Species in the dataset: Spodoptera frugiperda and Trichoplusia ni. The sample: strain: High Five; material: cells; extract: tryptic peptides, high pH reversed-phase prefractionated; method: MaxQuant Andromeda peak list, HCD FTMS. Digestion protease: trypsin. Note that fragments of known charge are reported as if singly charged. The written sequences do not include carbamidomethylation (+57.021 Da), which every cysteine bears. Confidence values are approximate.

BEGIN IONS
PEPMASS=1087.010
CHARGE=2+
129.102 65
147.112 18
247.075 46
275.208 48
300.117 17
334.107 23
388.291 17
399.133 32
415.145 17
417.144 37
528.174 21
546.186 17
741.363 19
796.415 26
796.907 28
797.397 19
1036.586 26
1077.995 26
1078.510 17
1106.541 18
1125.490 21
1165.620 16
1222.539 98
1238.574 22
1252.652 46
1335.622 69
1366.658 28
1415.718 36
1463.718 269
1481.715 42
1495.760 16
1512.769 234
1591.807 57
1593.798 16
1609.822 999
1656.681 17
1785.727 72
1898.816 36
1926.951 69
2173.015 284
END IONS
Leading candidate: MDSTEPPYSESRFEEIKK
Chance of being right: 99%
Runners-up: none in contention
Mods: none | Share of listed intensity explained: 75% | Cleavages seen: 12 of 17 | Neutral mass: 2172.005 Da | Residues the ladder does not order: M1-D2, T4-E5, S11-E14
Peak identities:
y1-H2O+ 129.102
y1+ 147.112
b2+ 247.075
y2+ 275.208
b3+ 334.107
y3+ 388.291
b4-H2O+ 417.144
b5-H2O+ 546.186
y13-H2O++ 796.415
y13-NH3++ 796.907
y8+ 1036.586
precursor-H2O++ 1077.995
y9+ 1165.620
y10+ 1252.652
y11+ 1415.718
y12+ 1512.769
y13-H2O+ 1591.807
y13+ 1609.822
b14+ 1656.681
b15+ 1785.727
b16+ 1898.816
y16+ 1926.951
precursor+ 2173.015